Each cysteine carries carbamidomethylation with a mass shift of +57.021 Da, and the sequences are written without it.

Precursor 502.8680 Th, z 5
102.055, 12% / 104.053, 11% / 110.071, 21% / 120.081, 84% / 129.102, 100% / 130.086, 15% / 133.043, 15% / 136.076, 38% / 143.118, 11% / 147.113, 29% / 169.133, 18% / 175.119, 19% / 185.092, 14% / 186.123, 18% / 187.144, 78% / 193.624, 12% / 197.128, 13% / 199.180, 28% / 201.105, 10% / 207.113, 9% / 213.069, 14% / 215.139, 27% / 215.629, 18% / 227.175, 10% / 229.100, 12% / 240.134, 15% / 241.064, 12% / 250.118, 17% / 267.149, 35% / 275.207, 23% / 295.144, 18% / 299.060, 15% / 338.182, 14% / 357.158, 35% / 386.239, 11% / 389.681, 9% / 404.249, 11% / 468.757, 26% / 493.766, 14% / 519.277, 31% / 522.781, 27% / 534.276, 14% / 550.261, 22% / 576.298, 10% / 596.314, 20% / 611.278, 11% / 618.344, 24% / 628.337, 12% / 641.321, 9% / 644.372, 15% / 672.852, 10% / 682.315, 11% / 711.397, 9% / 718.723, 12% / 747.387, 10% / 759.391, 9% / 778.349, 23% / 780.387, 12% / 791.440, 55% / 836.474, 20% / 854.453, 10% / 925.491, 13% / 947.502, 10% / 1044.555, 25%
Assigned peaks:
  147.113 y1 +K
  275.207 y2 +K
  404.249 y3 +E
  519.277 y4 +D
  618.344 y5 +V
  747.387 y6 +E
  947.502 y8 +SL
  1044.555 y9 +P
  522.781 y9++
  672.852 y12++ +DGK
  718.723 y20+++
  357.158 b3 +CPV
  468.757 b9++
  534.276 b10++ +M
  641.321 b12++ +VD
  129.102 y1-H2O
  130.086 y1-NH3
  386.239 y3-H2O
  193.624 y3-H2O++
  133.043 a1
  102.055 E immonium
  104.053 M immonium
Best hit: CPVAAIRPAMVDGKPSLEVDEKK
Match confidence: 0.99
Competing matches: none found
Molecular formula: C108H184N30O34S2; Matched intensity: 36%; Cleavages seen: 13 of 22; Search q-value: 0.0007; Observed mass: 2509.304 Da

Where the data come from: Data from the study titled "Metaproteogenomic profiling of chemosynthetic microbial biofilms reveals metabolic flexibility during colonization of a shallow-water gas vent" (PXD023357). Sample conditions: organism: microbial mat metagenome (Epsilon- and Gammaproteobacteria); material: filamentous microbial biofilm; setting: shallow-water marine gas vent, about 3 m depth; extract: total protein, Laemmli buffer and urea, in-gel trypsin digest; method: label-free nanoLC-MS/MS, C18, Q Exactive HF, data-dependent acquisition. The proteins underwent trypsin digestion.